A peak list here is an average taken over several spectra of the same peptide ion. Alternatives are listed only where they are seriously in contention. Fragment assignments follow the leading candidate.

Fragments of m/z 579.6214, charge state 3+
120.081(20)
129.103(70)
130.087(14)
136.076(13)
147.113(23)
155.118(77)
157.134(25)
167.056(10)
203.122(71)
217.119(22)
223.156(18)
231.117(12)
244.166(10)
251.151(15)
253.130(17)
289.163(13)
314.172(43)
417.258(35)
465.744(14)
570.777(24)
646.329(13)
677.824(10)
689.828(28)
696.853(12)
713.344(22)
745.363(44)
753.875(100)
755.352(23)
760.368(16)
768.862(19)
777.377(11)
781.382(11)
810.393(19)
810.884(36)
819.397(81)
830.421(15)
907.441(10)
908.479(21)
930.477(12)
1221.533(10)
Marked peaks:
| m/z | ion |
|---|---|
| 147.11 | y1 +K |
| 417.26 | y3 +NR |
| 646.33 | y5 +ND |
| 760.37 | y6 +N |
| 907.44 | y7 +F |
| 696.85 | y11 2+ |
| 753.88 | y12 2+ +N |
| 819.40 | y13 2+ +M |
| 231.12 | b2 +VM |
| 830.42 | b7 |
| 129.10 | y1-H2O |
| 130.09 | y1-NH3 |
| 745.36 | y12-NH3 2+ |
| 810.39 | y13-H2O 2+ |
| 810.88 | y13-NH3 2+ |
| 203.12 | a2 |
| 120.08 | imm F |
Assignment: VMNSRLEFNNDNRK (confidence 99%)
Modified residues: none
Monoisotopic mass: 1735.8424 Da
Intensity explained: 56%
Cleavages seen: 8 of 13
Protein match: Pyruvate kinase I (pykF, P0AD61)
Organism: Escherichia coli
Stretches of unproven order: S4-E7, N10-D11, N12-R13

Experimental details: Taxon: Escherichia coli. Ions fragmented via HCD.